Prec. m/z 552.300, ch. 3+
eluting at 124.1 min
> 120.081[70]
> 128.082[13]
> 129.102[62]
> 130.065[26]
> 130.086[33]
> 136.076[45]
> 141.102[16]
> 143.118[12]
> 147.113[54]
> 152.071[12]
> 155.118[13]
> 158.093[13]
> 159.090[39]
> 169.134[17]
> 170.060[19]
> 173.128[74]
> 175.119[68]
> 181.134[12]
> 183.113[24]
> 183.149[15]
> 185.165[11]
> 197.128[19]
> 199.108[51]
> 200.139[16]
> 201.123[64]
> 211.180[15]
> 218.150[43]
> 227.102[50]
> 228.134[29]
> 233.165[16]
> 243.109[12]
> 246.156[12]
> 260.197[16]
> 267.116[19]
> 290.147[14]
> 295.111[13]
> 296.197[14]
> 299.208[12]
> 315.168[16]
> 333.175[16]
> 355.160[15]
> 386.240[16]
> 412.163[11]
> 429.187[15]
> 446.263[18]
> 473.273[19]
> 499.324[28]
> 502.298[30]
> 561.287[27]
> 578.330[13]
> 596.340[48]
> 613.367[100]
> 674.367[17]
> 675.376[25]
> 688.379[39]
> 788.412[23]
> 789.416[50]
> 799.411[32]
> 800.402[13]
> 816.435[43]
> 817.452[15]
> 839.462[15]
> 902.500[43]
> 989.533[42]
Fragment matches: 147.113 (y1 +K), 260.197 (y2 +L), 502.298 (y4 +NQ), 688.379 (y5 +W), 816.435 (y6 +Q), 299.208 (b3 +KGI), 386.240 (b4 +S), 499.324 (b5 +L), 613.367 (b6 +N), 839.462 (b8 +PE), 129.102 (y1-H2O), 130.086 (y1-NH3), 799.411 (y6-NH3), 141.102 (b3-H2O++), 596.340 (b6-NH3), 315.168 (internal SLN), 355.160 (internal PEQ), 429.187 (internal QWN), 159.090 (immonium W)
ID: KGISLNPEQWNQLK
Conf.: 99%
PTMs: none | Formula: C74H119N21O22 | Calculated monoisotopic mass: 1653.8839 Da | Cleavages seen: 9 of 13 | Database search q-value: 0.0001 | Protein: Activated RNA polymerase II transcriptional coactivator p15 (SUB1, A0A674HLR3) | Location: 100-113 | Residues the ladder does not order: K1-I3, P7-E8, N11-Q12

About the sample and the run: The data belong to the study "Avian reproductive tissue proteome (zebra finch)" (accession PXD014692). Taxon: Taeniopygia guttata. The study characterises the germline-restricted chromosome (GRC) of the zebra finch and tests whether GRC-linked gene paralogs are translated. Testes from seven males and ovaries from two females were analysed by gel-fractionated shotgun proteomics, searching for peptides specific to GRC-linked versus autosomal paralogs. Recorded for this sample: run type: fraction series; extract: RIPA buffer protein extract, SDS-PAGE in-gel tryptic digest. For digestion, trypsin was used. Instrument used: Q Exactive. Fragmentation used: HCD.